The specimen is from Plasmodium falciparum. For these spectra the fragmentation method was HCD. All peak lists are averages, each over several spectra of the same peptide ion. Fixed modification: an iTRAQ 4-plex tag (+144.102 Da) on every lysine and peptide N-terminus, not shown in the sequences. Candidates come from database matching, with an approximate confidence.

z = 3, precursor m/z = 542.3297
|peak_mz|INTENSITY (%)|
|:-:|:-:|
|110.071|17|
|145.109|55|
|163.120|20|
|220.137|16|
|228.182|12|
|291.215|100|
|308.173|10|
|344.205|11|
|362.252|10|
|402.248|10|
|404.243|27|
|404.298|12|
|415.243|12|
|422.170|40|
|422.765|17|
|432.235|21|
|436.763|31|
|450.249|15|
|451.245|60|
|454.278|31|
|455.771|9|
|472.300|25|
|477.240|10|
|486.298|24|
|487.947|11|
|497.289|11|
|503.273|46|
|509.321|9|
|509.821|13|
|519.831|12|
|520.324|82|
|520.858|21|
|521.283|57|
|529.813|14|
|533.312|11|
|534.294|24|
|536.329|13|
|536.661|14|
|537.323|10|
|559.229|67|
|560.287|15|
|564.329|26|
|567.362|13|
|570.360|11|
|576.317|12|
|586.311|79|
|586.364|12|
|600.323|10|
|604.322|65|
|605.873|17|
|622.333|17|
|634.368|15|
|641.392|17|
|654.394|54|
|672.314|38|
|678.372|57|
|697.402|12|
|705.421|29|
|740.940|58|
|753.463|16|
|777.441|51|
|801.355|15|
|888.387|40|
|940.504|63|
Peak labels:
145.11  tag ion
291.22  y1
344.21  b3
415.24  b4
436.76  b7++
454.28  y2
529.81  b9++
536.33  precursor-H2O+++
536.66  precursor-H2O+++ M+1
567.36  y3
570.36  y7++
600.32  b6
605.87  y8++
641.39  y9++
654.39  y4
705.42  y11++
753.46  y5
Sequence: AGAAANKVSLYK
Assignment confidence: 0.99
Modified residues: only the fixed ones
Chemical formula: C65[13C]9H125N18[15N]3O19
Calculated monoisotopic mass: 1623.9674 Da
Cleavages seen: 10 of 11
From protein: Enolase (ENO, Q8IJN7)
Organism: Plasmodium falciparum
Residues whose order the peaks leave open: G2-A3